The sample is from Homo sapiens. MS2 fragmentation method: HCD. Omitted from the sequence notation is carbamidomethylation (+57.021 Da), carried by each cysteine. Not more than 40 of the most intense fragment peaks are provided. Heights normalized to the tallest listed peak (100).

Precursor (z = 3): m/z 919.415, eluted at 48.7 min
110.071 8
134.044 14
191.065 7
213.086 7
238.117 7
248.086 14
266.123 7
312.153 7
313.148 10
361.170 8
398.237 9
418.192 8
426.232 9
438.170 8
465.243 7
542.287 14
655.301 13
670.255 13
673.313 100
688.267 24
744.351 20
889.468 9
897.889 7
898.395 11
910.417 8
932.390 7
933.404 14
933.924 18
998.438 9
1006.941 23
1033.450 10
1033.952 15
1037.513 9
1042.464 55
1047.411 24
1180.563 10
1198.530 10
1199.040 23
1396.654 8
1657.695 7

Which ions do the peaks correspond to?
imm H 110.071
y1 134.044
y2 191.065
y3 248.086
b3 266.123
int(PGTG) 313.148
y4 361.170
y5 418.192
int(PGTGL) 426.232
b5 438.170
y8-H2O 655.301
b7-H2O 670.255
y8 673.313
b7 688.267
y9 744.351
b18^2 897.889
b18^2+i 898.395
b9 932.390
b19^2 933.404
b20-NH3^2 998.438
b20^2 1006.941
b21-H2O^2 1033.450
b21-NH3^2 1033.952
b21^2 1042.464
b10 1047.411
b25^2 1198.530
b25^2+i 1199.040
b17 1657.695

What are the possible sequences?
GAHGDSYPFDGPGNTLAHAFAPGTGLGGD
Match confidence: 0.99
Competing matches: nothing close

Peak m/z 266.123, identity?
Identity of m/z 266.123: b3 - the first 3 residues (GAH), charge 1+.